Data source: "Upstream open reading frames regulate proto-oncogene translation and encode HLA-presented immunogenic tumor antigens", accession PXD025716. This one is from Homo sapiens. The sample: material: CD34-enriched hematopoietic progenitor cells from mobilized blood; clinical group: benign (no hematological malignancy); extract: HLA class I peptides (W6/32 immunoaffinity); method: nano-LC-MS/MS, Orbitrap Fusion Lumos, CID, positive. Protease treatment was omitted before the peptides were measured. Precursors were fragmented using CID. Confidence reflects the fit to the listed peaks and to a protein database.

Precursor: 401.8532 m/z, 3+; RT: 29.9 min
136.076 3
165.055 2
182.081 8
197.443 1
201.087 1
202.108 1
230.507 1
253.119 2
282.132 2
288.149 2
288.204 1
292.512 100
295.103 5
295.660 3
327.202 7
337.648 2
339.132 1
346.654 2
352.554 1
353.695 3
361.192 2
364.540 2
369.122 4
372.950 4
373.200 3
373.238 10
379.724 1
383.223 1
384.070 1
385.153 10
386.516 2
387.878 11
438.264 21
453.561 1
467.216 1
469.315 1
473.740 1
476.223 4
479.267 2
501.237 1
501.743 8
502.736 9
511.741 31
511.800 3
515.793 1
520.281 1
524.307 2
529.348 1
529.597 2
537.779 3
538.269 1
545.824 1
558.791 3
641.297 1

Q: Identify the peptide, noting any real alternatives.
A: GRFDSEKMAY
Chance of being right: 99%

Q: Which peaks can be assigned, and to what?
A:
b9++	511.741
b9-H2O++	502.736
y1	182.081
b4	476.223
imm Y	136.076
b6++	346.654
b5++	282.132
b6-H2O++	337.648
y2	253.119
y5	641.297
b8-H2O++	467.216

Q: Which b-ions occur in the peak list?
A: b4, b5, b6 and b9.

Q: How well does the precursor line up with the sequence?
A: Computed m/z 401.8536, giving -1.0 ppm error.